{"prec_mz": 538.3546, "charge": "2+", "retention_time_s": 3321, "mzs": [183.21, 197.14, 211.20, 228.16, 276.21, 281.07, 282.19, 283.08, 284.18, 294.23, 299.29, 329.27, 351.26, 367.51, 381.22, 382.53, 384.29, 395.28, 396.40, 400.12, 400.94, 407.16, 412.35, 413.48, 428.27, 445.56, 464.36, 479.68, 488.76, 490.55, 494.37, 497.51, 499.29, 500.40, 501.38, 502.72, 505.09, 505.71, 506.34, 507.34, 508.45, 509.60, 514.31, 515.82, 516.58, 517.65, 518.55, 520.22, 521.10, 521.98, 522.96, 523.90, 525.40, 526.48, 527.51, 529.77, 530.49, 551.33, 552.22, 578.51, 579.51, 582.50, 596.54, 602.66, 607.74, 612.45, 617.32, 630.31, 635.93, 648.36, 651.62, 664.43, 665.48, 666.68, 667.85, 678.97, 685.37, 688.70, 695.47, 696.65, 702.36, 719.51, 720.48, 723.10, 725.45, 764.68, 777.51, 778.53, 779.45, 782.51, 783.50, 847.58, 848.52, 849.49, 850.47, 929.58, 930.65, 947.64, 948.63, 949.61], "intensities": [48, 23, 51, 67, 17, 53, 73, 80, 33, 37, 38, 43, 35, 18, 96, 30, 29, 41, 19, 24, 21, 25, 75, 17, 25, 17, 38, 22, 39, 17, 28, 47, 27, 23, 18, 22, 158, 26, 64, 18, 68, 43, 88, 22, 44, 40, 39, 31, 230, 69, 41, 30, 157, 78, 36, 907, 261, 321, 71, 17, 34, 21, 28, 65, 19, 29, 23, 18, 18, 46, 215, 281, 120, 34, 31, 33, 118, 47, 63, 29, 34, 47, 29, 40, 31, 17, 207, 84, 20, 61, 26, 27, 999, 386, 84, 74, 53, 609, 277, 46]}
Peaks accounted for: 294.23 y2, 381.22 y3, 494.37 y4, 551.33 y5, 664.43 y6, 777.51 y7, 848.52 y8, 947.64 y9, 228.16 b2, 299.29 b3, 412.35 b4, 525.40 b5, 582.50 b6, 695.47 b7, 782.51 b8, 211.20 b2-NH3, 282.19 b3-NH3, 395.28 b4-NH3, 508.45 b5-NH3, 384.29 a4, 529.77 precursor-H2O^2+, 413.48 b4 isotope, 552.22 y5 isotope, 665.48 y6 isotope, 696.65 b7 isotope, 778.53 y7 isotope, 783.50 b8 isotope, 849.49 y8 isotope, 948.63 y9 isotope
Potential peptides: {"KVALLGLSFK": "99%"}
Modified residues: none; Monoisotopic mass: 1074.6801 Da; Explained intensity: 61%; Cleavages seen: 8 of 9; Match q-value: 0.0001; Measured neutral mass: 1074.695 Da; Order taken from the database: F9-K10

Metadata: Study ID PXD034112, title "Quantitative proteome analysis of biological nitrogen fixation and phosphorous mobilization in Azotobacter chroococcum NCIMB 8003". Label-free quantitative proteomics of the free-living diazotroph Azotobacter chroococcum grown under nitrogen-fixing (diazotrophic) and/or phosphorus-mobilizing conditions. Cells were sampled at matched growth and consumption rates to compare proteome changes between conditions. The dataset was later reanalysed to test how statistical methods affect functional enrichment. Experimental condition: organism: Azotobacter chroococcum; strain: NCIMB 8003; material: cells. The peptides come from proteins digested with trypsin. Mass spectrometer Orbitrap Fusion, fragmentation CID. Low-resolution MS/MS; allow 0.5 m/z on fragment masses.